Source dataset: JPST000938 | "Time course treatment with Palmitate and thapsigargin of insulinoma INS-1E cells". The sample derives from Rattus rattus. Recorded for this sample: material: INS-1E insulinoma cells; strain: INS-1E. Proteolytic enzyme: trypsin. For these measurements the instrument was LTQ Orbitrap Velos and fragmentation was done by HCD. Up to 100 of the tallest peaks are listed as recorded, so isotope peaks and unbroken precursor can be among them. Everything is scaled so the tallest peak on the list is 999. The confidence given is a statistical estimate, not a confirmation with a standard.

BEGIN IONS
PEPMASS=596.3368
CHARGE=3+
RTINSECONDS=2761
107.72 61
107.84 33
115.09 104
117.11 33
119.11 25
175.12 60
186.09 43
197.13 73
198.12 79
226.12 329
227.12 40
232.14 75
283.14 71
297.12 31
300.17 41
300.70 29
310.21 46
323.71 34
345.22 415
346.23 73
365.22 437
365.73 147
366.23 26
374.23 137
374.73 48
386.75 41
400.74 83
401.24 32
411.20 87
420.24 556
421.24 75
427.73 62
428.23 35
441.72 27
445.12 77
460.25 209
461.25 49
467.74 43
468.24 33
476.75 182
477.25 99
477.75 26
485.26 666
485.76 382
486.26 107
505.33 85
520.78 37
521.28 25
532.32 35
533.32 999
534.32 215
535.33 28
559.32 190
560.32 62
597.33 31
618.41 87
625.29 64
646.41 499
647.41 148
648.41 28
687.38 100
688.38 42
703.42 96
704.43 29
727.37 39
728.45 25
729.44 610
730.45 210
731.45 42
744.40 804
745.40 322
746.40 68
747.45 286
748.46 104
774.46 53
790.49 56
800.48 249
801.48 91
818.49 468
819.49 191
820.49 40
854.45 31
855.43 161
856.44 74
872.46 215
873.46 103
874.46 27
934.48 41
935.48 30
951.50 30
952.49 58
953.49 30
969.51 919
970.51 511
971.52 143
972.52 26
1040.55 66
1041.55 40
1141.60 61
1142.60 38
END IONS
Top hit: [+304.2054]-DLITAPQGQVDLGR (confidence 0.99)
Modified residues: an iTRAQ 8-plex tag on the N-terminus
Formula: C70[13C]7H131N22[15N]O25
Theoretical neutral mass: 1785.9892 Da
Matched intensity: 87%
Bond coverage: 13 of 13
Measured neutral mass: 1785.989 Da
Assignments: 175.12: y(1) +R; 232.14: y(2) +G; 345.22: y(3) +L; 460.25: y(4) +D; 559.32: y(5) +V; 687.38: y(6) +Q; 744.40: y(7) +G; 872.46: y(8) +Q; 969.51: y(9) +P; 485.26: y(9)^2+; 1040.55: y(10) +A; 520.78: y(10)^2+; 1141.60: y(11) +T; 420.24: b(1) +[+304.2054]-D; 533.32: b(2) +L; 646.41: b(3) +I; 747.45: b(4) +T; 818.49: b(5) +A; 727.37: y(7)-17; 854.45: y(8)-18; 855.43: y(8)-17; 427.73: y(8)-18^2+; 951.50: y(9)-18; 952.49: y(9)-17; 476.75: y(9)-17^2+; 729.44: b(4)-18; 800.48: b(5)-18; 505.33: a(2); 618.41: a(3); 790.49: a(5); 186.09: int. QG; 198.12: int. PQ-28; 226.12: int. PQ; 283.14: int. PQG; 411.20: int. PQGQ; 625.29: int. PQGQVD; 117.11: tag reporter; 119.11: tag reporter; 227.12: int. PQ isotope; 346.23: y(3) isotope; 421.24: b(1) isotope; 428.23: y(8)-18^2+ isotope; 461.25: y(4) isotope; 477.25: y(9)-17^2+ isotope; 477.75: y(9)-17^2+ 2nd isotope; 485.76: y(9)^2+ isotope; 486.26: y(9)^2+ 2nd isotope; 521.28: y(10)^2+ isotope; 534.32: b(2) isotope; 535.33: b(2) 2nd isotope; 560.32: y(5) isotope; 647.41: b(3) isotope; 648.41: b(3) 2nd isotope; 688.38: y(6) isotope; 730.45: b(4)-18 isotope; 731.45: b(4)-18 2nd isotope; 745.40: y(7) isotope; 746.40: y(7) 2nd isotope; 748.46: b(4) isotope; 801.48: b(5)-18 isotope; 819.49: b(5) isotope; 820.49: b(5) 2nd isotope; 856.44: y(8)-17 isotope; 873.46: y(8) isotope; 874.46: y(8) 2nd isotope; 953.49: y(9)-17 isotope; 970.51: y(9) isotope; 971.52: y(9) 2nd isotope; 972.52: y(9) 3rd isotope; 1041.55: y(10) isotope; 1142.60: y(11) isotope